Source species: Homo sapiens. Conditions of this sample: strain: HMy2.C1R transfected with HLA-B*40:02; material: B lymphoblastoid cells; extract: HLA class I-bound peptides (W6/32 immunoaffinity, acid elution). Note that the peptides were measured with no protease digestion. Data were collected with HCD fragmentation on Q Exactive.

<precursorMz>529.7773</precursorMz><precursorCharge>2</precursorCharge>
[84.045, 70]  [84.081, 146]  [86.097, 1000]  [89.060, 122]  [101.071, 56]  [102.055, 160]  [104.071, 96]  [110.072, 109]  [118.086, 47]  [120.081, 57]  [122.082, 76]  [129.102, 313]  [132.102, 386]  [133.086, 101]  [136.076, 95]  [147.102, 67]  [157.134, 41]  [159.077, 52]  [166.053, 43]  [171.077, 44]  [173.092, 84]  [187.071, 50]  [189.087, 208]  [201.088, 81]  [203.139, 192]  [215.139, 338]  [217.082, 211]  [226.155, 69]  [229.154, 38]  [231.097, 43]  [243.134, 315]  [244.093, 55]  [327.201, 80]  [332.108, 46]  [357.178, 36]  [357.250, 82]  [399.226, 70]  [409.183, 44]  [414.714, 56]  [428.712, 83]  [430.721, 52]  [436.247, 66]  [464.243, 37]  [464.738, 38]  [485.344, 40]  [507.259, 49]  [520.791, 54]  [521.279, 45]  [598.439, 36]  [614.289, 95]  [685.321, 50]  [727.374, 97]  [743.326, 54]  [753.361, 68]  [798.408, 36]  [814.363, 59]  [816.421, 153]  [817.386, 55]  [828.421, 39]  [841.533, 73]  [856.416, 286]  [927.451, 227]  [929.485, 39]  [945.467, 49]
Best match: LEARQEEAL 0.99
PTMs: none | Chemical formula: C44H75N13O17 | Share of listed intensity explained: 52% | Bond coverage: 5 of 8 | From protein: Vacuolar protein sorting-associated protein 18 homolog (VPS18, Q9P253) | Species: Homo sapiens | Precursor neutral mass: 1057.540 Da | Order not fixed by the main ion series: A3-E6
Fragment matches: 132.102 y1, 203.139 y2, 816.421 y7, 945.467 y8, 243.134 b2, 727.374 b6, 856.416 b7, 428.712 b7²⁺, 927.451 b8, 798.408 y7-H2O, 215.139 a2, 828.421 a7, 173.092 internal EA-CO, 201.088 internal EA, 84.045 immonium E-H2O, 86.097 immonium L/I, 101.071 immonium Q, 102.055 immonium E